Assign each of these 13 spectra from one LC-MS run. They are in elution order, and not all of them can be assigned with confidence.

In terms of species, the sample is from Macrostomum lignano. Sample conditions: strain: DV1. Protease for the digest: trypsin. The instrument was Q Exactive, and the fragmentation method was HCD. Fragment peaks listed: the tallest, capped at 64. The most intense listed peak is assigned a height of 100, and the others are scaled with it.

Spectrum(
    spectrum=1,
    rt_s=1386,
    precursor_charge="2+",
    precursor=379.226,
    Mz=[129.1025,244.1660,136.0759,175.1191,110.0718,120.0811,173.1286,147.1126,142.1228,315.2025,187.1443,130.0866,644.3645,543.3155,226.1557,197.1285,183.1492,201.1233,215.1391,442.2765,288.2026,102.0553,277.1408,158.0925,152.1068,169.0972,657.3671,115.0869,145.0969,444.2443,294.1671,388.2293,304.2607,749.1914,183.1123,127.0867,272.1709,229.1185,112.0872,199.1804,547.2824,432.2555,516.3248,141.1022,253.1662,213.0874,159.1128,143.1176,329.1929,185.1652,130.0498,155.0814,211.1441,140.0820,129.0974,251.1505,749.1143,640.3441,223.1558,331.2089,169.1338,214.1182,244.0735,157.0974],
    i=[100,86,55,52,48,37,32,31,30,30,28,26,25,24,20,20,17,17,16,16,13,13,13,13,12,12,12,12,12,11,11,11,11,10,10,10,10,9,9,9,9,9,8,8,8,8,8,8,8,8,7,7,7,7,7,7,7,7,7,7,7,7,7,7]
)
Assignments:
y1 +K: 147.11
y2 +P: 244.17
y3 +A: 315.20
y4 +E: 444.24
y5 +V: 543.32
y6 +T: 644.36
b2 +LT: 215.14
y1-H2O: 129.10
y1-NH3: 130.09
y2-H2O: 226.16
b2-H2O: 197.13
a2: 187.14
E immonium: 102.06
Proposed sequence: LTVEAPK (0.98)
Modifications: none
Molecular formula: C34H60N8O11
Calculated mass: 756.4382 Da

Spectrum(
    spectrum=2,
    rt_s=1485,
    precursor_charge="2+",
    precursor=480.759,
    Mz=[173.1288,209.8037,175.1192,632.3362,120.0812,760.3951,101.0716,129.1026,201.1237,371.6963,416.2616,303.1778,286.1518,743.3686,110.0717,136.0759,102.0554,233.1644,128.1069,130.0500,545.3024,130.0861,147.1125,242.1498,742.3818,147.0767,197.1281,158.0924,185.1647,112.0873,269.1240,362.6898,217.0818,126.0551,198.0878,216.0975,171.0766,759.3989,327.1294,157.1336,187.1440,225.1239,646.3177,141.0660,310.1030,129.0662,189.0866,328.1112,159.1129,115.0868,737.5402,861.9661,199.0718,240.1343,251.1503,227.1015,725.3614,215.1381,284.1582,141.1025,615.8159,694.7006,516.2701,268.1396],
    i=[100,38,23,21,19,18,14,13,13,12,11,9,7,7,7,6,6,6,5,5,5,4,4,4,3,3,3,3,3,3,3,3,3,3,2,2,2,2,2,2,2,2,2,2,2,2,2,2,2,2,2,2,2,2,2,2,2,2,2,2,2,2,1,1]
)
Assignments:
y1 +R: 175.12
y2 +Q: 303.18
y3 +I: 416.26
y4 +E: 545.30
y5 +S: 632.34
y6 +Q: 760.40
b2 +SL: 201.12
y1-NH3: 158.09
y2-NH3: 286.15
y6-H2O: 742.38
y6-NH3: 743.37
y6-H2O^2+: 371.70
a2: 173.13
int(SE-CO): 189.09
int(QS-H2O): 198.09
int(SE-H2O): 199.07
int(QS): 216.10
int(SE): 217.08
int(LQ): 242.15
Q immonium: 101.07
E immonium: 102.06
R-NH3 immonium: 112.09
Proposed sequence: SLQSEIQR (0.98)
Modifications: none
Molecular formula: C39H69N13O15
Calculated mass: 959.5036 Da

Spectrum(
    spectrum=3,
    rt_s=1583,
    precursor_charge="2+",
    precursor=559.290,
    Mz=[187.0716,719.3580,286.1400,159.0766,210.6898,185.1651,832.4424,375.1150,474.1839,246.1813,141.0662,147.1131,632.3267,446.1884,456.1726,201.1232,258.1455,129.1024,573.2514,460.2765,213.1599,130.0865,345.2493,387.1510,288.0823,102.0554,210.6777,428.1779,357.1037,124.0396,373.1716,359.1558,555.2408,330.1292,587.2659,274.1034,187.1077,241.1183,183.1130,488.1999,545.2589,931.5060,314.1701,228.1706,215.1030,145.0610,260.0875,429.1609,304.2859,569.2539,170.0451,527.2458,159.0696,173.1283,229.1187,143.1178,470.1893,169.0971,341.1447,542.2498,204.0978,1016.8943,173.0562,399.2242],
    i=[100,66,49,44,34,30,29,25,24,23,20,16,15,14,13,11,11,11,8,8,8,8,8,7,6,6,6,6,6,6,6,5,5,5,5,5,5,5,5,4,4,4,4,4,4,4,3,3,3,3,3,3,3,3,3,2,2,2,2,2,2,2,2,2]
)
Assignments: nothing assigned
Proposed sequence: not identified

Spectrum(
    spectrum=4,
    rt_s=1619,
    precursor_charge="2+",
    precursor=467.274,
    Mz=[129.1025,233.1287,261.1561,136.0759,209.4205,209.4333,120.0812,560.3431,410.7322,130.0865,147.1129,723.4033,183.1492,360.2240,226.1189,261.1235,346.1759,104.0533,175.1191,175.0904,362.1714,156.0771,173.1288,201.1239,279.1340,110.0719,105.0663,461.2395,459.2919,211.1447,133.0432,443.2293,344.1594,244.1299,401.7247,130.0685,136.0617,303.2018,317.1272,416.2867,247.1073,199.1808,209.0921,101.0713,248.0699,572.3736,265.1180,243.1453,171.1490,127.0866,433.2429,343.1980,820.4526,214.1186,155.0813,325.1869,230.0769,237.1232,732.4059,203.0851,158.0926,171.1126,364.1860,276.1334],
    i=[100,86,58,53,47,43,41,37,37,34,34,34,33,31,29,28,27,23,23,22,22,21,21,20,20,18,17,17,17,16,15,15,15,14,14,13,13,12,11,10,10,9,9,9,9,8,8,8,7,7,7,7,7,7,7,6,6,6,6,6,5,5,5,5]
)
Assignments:
y1 +K: 147.11
y2 +N: 261.16
y3 +V: 360.22
y5 +VI: 572.37
y7 +TM[Oxidation]: 820.45
y7^2+: 410.73
b3 +ITM[Oxidation]: 362.17
b4 +V: 461.24
y1-H2O: 129.10
y1-NH3: 130.09
y2-H2O: 243.15
y2-NH3: 244.13
y3-NH3: 343.20
y7-H2O^2+: 401.72
b3-H2O: 344.16
b4-H2O: 443.23
a4: 433.24
M immonium: 104.05
Proposed sequence: ITM[Oxidation]VIVNK (0.85)
Modifications: oxidation on M3
Molecular formula: C41H76N10O12S
Calculated mass: 932.5365 Da
From protein: FERM domain-containing protein (A0A1I8F306)

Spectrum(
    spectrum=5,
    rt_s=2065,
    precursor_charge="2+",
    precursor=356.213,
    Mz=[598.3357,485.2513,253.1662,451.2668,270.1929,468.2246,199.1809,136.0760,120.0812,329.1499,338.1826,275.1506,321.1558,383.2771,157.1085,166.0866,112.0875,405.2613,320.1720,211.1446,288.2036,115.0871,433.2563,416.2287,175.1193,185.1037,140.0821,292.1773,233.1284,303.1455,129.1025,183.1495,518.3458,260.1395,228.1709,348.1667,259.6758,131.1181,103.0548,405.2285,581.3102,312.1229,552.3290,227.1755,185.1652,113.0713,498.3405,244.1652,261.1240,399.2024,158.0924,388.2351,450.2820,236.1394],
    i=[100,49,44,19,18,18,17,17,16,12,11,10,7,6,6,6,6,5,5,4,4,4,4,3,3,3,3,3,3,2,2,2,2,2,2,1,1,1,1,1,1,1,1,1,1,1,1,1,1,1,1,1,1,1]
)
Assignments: nothing assigned
Proposed sequence: no confident match

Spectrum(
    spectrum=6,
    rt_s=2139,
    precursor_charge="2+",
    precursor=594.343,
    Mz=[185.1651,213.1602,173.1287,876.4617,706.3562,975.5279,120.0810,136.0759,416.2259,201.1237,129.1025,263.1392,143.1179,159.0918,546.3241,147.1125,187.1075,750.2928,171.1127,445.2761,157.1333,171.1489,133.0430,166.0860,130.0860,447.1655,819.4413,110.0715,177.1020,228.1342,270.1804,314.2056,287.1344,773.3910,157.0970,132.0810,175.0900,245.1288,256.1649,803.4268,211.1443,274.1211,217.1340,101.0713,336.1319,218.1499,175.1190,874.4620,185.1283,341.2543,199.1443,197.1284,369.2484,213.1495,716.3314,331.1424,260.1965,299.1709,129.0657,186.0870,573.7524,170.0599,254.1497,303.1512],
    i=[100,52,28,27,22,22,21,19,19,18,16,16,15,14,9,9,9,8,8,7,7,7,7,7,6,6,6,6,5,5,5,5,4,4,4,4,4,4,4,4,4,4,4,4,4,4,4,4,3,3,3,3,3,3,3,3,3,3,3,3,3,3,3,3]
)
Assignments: nothing assigned
Proposed sequence: unidentified

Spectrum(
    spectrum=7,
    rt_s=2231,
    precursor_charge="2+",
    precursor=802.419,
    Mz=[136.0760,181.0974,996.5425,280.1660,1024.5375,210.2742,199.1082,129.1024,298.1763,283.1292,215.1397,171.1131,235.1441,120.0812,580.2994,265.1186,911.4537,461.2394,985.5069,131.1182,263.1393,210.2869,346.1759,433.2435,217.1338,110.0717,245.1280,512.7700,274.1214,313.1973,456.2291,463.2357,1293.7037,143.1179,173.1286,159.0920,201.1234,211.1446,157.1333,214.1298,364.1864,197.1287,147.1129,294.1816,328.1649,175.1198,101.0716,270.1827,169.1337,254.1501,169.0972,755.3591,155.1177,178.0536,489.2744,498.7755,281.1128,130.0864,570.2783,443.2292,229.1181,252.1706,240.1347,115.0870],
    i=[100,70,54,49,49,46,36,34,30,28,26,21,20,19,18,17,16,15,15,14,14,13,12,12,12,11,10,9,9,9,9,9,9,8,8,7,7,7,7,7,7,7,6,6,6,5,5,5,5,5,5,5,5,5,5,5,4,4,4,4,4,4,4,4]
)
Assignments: nothing assigned
Proposed sequence: unassigned

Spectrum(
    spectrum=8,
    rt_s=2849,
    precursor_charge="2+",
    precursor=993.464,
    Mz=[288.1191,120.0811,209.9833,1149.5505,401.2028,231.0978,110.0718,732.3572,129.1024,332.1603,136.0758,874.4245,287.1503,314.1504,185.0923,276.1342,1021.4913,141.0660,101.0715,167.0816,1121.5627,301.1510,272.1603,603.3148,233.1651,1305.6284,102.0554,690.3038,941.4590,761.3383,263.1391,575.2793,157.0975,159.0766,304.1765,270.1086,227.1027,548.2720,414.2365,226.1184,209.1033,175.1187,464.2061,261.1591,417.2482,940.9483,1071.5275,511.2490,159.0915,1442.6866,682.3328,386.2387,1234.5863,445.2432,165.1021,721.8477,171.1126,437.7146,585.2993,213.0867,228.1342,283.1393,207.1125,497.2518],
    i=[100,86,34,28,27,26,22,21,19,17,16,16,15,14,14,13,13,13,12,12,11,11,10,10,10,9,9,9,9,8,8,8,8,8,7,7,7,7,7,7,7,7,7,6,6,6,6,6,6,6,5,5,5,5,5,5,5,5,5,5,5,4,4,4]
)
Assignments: nothing assigned
Proposed sequence: unidentified

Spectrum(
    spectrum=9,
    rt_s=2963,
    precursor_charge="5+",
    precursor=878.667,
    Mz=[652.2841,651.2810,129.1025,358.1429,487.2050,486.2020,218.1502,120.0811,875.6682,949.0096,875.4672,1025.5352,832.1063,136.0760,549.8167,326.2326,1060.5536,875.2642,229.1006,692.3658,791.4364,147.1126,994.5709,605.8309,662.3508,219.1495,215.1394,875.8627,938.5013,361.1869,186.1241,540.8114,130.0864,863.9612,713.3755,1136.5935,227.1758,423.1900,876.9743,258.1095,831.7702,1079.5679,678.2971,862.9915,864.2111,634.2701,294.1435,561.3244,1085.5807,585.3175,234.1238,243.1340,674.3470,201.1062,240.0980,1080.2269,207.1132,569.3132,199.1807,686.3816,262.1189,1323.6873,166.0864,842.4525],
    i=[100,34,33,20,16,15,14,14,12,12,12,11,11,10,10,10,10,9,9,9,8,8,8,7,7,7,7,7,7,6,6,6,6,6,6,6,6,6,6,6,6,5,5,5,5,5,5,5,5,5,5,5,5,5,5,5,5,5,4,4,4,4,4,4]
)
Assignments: nothing assigned
Proposed sequence: none found

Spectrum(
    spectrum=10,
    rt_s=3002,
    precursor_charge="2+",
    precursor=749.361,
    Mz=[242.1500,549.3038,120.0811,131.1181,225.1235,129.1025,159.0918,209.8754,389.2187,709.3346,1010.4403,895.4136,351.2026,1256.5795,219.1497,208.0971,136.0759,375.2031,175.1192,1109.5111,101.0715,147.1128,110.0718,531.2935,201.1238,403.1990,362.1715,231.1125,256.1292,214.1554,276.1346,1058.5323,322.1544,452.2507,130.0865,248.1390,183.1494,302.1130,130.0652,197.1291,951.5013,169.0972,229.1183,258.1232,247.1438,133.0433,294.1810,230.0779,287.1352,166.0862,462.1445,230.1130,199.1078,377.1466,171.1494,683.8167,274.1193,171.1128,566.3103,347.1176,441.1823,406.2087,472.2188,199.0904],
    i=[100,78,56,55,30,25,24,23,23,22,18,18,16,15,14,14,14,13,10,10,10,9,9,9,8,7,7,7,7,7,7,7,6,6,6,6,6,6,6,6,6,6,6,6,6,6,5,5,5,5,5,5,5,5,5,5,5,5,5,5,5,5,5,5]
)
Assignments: nothing assigned
Proposed sequence: no reliable match

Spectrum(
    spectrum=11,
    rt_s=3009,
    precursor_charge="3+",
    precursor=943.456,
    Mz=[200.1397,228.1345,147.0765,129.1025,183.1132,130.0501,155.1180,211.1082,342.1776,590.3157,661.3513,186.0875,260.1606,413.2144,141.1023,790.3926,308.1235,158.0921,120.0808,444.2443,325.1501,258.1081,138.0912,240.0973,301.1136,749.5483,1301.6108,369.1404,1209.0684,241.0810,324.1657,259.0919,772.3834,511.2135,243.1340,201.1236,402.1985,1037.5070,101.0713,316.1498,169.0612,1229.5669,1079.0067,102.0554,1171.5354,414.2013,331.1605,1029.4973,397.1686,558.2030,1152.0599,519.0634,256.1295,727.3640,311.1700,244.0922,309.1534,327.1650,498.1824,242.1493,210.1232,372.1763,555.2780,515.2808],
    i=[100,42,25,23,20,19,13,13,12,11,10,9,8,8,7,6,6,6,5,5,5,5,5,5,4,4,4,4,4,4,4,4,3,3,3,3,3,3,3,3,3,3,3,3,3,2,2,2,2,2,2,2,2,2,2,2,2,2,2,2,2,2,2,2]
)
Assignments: nothing assigned
Proposed sequence: no peptide assigned

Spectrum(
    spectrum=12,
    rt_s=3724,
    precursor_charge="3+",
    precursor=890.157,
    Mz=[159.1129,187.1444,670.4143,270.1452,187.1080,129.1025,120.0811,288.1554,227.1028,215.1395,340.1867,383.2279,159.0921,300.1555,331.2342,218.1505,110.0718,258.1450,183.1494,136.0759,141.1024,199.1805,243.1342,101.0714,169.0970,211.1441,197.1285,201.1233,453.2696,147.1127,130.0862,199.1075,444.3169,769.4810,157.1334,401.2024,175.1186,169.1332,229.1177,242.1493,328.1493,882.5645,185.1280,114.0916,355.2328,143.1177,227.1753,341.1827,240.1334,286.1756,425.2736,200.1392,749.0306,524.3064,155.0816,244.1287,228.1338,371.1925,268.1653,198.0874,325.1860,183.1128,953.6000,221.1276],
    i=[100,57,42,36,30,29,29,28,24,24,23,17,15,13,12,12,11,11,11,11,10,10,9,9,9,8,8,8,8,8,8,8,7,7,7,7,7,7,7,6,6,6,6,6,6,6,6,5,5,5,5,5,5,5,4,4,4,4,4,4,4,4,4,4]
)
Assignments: nothing assigned
Proposed sequence: no confident match

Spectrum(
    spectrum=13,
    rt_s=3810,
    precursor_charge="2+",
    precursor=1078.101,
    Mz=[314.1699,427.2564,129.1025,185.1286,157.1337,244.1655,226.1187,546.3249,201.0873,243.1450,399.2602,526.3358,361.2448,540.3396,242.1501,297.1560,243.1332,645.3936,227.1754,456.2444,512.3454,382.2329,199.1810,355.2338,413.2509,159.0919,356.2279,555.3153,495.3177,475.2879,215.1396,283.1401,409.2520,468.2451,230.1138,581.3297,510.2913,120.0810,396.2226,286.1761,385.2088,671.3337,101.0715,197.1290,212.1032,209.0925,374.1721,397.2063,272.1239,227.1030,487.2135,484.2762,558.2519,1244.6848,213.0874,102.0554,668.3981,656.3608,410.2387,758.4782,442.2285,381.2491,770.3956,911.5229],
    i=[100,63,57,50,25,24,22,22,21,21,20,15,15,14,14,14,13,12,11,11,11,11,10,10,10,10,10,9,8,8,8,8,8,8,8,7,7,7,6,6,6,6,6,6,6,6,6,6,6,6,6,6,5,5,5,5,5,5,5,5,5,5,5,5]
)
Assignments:
y11: 1244.68
b3 +TAL: 286.18
b6 +PAT: 555.32
b7 +L: 668.40
b10 +TAA: 911.52
F immonium: 120.08
Proposed sequence: TALPATLTAANLPGFALNRSR (0.60)